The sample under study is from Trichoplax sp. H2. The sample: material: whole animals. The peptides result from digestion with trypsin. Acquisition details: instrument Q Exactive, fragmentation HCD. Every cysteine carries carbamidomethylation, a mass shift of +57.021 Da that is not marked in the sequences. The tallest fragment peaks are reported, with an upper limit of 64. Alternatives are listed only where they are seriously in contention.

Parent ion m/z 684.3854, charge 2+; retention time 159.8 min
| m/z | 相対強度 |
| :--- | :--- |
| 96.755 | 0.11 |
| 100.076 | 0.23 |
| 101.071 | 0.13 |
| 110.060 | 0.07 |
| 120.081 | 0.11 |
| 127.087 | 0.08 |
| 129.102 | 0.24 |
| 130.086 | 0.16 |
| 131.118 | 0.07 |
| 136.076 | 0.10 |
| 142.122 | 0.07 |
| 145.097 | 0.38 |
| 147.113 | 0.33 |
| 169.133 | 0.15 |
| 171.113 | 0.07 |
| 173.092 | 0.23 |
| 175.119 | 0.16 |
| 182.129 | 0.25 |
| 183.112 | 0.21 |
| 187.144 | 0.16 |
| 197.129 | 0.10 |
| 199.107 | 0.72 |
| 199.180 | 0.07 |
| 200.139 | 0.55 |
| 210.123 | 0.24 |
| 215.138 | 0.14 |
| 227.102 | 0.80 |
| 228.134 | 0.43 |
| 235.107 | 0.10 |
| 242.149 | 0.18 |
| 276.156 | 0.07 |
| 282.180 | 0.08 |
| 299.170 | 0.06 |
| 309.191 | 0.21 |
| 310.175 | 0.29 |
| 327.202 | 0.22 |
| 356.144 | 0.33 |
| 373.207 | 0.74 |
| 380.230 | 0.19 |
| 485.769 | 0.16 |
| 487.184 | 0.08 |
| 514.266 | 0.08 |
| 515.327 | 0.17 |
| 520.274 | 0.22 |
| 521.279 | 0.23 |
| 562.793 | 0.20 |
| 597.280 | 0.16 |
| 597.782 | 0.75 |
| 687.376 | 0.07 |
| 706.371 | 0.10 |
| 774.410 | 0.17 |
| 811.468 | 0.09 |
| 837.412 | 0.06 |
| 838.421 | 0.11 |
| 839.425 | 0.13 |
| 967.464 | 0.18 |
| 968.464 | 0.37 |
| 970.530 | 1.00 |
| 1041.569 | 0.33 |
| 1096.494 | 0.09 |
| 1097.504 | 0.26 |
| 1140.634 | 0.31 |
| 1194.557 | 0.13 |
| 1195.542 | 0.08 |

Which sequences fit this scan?
QVVAPVSGDAVGIR
How sure: very high

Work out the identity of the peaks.
| m/z | ion |
|---|---|
| 175.119 | y1 |
| 515.327 | y5 |
| 687.376 | y7 |
| 774.410 | y8 |
| 970.530 | y10 |
| 485.769 | y10^2+ |
| 1041.569 | y11 |
| 1140.634 | y12 |
| 228.134 | b2 |
| 327.202 | b3 |
| 210.123 | b2-H2O |
| 309.191 | b3-H2O |
| 310.175 | b3-NH3 |
| 380.230 | b4-H2O |
| 101.071 | a1 |
| 200.139 | a2 |
Apparently also in the isolation window: ATPEEMSVFPEK, charge 2, m/z 682.82; its peaks: y1 147.113, b2 173.092, y2 276.156, y3 373.207, y4 520.274, y6 706.371, y7 837.412